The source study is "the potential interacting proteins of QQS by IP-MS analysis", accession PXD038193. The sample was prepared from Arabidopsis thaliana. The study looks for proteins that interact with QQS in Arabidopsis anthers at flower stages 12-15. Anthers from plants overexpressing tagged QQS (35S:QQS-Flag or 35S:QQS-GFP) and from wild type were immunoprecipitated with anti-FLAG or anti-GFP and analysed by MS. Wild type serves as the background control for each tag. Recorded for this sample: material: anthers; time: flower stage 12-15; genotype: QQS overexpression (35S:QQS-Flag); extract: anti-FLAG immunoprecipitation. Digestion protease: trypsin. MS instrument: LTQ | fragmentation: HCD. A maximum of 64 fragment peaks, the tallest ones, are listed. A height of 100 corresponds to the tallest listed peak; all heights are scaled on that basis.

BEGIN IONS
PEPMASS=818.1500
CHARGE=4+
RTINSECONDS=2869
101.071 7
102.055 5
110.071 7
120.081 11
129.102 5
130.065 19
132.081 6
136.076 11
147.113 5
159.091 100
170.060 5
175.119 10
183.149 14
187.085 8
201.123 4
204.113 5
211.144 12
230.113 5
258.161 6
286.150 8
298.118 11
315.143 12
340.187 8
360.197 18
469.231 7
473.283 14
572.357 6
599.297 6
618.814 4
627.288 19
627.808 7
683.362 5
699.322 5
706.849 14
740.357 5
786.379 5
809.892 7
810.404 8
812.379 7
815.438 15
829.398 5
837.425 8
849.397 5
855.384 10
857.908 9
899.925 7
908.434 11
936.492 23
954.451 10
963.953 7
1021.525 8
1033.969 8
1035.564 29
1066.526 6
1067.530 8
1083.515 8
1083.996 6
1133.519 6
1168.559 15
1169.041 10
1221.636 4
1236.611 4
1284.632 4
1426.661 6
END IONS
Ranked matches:
* LNDHFPLVVWQTGSGTQSNM[Carbamidomethyl]NANEVIANR: speculative, 35%
Fragment matches: 175.119 -> y1, 360.197 -> y3, 473.283 -> y4, 572.357 -> y5, 815.438 -> y7, 809.892 -> y14++, 627.288 -> b5, 837.425 -> b7, 936.492 -> b8, 1035.564 -> b9, 1221.636 -> b10, 829.398 -> y15-H2O++, 599.297 -> a5, 183.149 -> internal PL-CO, 211.144 -> internal PL, 230.113 -> internal QT, 315.143 -> internal WQ, 101.071 -> Q immonium, 102.055 -> E immonium, 110.071 -> H immonium, 120.081 -> F immonium, 159.091 -> W immonium